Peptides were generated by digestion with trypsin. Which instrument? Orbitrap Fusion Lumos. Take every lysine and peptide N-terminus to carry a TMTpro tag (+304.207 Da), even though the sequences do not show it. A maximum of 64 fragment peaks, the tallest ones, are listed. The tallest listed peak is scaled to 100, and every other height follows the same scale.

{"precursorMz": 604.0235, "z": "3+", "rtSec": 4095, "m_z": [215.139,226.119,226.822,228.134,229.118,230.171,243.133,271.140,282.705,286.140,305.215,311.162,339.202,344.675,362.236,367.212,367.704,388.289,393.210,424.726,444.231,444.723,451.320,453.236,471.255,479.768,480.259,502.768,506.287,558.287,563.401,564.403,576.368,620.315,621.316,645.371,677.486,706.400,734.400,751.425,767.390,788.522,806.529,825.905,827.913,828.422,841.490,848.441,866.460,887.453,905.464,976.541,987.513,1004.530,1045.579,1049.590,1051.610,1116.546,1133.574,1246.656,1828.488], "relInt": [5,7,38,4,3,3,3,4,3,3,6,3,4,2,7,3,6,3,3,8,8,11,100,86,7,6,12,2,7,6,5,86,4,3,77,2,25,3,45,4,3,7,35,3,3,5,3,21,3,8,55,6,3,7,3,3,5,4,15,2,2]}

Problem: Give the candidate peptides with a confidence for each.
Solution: GSGDLNGVEIIK
Est. probability: 0.99
Alternatives: none

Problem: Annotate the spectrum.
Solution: 215.14 -> int. EI-CO | 228.13 -> int. LN | 229.12 -> int. DL | 243.13 -> int. EI | 271.14 -> int. NGV | 282.71 -> y2^2+ | 286.14 -> int. GDL | 305.22 -> whole tag | 362.24 -> b1 | 451.32 -> y1 | 506.29 -> b3 | 564.40 -> y2 | 621.32 -> b4 | 677.49 -> y3 | 706.40 -> a5 | 734.40 -> b5 | 788.52 -> y4-H2O | 806.53 -> y4 | 848.44 -> b6 | 887.45 -> b7-H2O | 905.46 -> b7 | 976.54 -> a8 | 987.51 -> b8-NH3 | 1004.53 -> b8 | 1116.55 -> b9-NH3 | 1133.57 -> b9 | 1246.66 -> b10

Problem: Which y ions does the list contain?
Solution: y1, y2, y3 and y4.

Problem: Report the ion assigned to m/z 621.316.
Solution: At m/z 621.316 the ion is b4, which denotes the first 4 residues (GSGD), charge 1+.

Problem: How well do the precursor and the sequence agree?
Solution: Expected m/z 604.0237; deviation -0.4 ppm.